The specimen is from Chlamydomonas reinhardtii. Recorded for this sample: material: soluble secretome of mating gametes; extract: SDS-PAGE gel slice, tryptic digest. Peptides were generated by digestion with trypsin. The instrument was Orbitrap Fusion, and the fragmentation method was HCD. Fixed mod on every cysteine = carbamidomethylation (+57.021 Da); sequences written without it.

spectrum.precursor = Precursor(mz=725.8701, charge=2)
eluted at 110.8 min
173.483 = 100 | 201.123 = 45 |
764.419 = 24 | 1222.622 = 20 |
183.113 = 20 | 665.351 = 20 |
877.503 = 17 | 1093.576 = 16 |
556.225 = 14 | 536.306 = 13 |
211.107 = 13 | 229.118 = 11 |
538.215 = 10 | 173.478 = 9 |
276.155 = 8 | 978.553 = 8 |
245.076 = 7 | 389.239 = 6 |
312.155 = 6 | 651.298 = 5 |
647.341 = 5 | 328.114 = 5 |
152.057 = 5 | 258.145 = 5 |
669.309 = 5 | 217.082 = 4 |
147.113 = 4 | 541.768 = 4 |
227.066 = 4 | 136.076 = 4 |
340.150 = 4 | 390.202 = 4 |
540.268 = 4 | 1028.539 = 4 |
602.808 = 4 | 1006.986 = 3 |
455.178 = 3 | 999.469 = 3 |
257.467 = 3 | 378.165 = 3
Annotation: 147.11: y1 +K, 276.16: y2 +E, 389.24: y3 +L, 536.31: y4 +F, 665.35: y5 +E, 764.42: y6 +V, 877.50: y7 +L, 978.55: y8 +T, 1093.58: y9 +D, 1222.62: y10 +E, 229.12: b2 +EV, 258.15: y2-H2O, 647.34: y5-H2O, 602.81: y10-H2O++, 211.11: b2-H2O, 340.15: b3-H2O, 455.18: b4-H2O, 556.23: b5-H2O, 669.31: b6-H2O, 201.12: a2, 217.08: int. DT, 227.07: int. ED-H2O, 245.08: int. ED, 390.20: int. EFL
Top hit: EVEDTLVEFLEK
How sure: confident, 99%
Alternative assignments: none close
Mods: none
Elemental formula: C65H103N13O24
Intensity explained: 58%
Protein match: Uncharacterized protein (CHLRE_03g145507v5, A8J311)
Protein positions: 97-108
Observed mass: 1449.726 Da
Stretches of unproven order: E1-V2